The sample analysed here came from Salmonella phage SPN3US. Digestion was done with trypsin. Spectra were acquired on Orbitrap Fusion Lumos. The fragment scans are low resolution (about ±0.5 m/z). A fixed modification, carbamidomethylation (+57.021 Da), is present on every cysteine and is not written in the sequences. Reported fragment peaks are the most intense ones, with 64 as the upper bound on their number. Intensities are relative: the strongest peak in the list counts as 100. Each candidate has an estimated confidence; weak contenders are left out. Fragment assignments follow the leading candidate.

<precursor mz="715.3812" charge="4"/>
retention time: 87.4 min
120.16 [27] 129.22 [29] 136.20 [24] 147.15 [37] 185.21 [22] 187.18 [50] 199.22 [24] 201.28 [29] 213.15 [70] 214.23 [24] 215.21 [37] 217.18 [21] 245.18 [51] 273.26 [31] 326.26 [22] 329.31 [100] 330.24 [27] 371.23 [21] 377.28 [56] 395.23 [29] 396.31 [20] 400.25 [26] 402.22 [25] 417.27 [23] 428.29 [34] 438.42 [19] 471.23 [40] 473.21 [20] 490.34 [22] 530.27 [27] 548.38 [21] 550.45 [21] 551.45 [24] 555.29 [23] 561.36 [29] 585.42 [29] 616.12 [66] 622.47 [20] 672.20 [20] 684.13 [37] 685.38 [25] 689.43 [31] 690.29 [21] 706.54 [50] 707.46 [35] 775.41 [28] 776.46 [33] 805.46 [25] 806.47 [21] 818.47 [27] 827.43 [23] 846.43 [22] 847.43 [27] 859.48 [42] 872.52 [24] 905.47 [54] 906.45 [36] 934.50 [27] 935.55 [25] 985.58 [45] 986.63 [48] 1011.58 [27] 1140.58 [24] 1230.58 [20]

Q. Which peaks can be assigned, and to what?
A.
m/z 147.15: y1
m/z 377.28: y3
m/z 490.34: y4
m/z 561.36: y5
m/z 689.43: y6
m/z 818.47: y7
m/z 905.47: y8
m/z 1230.58: y11
m/z 616.12: y11 2+
m/z 548.38: b5
m/z 872.52: b8
m/z 985.58: b9
m/z 585.42: b11 2+
m/z 129.22: y1-H2O
m/z 417.27: b4-H2O
m/z 530.27: b5-H2O
m/z 1140.58: b22-H2O 2+
m/z 136.20: imm Y
m/z 906.45: y8 M+1

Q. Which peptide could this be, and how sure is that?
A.
* YGLTIKPVILAADGSEPDLSEQALTEK	confident